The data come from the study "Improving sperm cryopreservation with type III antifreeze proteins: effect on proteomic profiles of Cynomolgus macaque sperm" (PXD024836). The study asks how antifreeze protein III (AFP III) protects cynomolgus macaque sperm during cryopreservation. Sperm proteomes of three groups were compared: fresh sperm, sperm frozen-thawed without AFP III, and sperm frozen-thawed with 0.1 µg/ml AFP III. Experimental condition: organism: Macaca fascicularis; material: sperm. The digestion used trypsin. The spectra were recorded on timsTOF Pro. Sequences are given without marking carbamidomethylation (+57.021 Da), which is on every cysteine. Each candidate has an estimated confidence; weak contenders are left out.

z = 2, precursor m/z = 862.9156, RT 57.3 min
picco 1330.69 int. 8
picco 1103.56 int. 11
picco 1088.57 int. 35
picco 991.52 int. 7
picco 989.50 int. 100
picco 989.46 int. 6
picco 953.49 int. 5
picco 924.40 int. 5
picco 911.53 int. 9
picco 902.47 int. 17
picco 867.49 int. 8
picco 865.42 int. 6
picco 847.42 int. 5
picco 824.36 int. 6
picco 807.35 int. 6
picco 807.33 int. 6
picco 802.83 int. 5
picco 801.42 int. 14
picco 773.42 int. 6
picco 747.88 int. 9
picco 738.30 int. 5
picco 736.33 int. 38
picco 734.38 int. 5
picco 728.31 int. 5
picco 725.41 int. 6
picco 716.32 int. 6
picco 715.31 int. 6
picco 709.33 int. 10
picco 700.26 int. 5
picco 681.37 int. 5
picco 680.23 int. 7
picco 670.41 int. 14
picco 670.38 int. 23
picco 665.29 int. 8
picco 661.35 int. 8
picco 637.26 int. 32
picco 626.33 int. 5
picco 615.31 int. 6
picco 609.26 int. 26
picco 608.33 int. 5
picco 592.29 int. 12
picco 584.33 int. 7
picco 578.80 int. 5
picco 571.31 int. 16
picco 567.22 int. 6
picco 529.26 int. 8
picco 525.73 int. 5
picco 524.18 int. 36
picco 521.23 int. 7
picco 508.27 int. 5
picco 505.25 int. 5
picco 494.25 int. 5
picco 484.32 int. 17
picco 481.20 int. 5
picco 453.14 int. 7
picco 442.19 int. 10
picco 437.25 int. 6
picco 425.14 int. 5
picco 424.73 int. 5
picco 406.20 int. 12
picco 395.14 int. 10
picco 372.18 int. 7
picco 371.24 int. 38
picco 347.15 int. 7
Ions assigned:
m/z 371.24: y3
m/z 395.14: b3
m/z 406.20: YEL internal
m/z 453.14: CYE internal
m/z 484.32: y4
m/z 524.18: b4
m/z 609.26: a5
m/z 637.26: b5
m/z 670.38: y6
m/z 736.33: b6
m/z 801.42: y7
m/z 902.47: y8
m/z 924.40: b8
m/z 989.50: y9
m/z 1088.57: y10
m/z 1330.69: y12
Best hit: ACYELVSTMDALPVR
P(correct): 0.99
Modifications: only the fixed ones
Mass error: -6.2 ppm
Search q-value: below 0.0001
Residues the ladder does not order: A1-Y3, D10-A11, P13-R15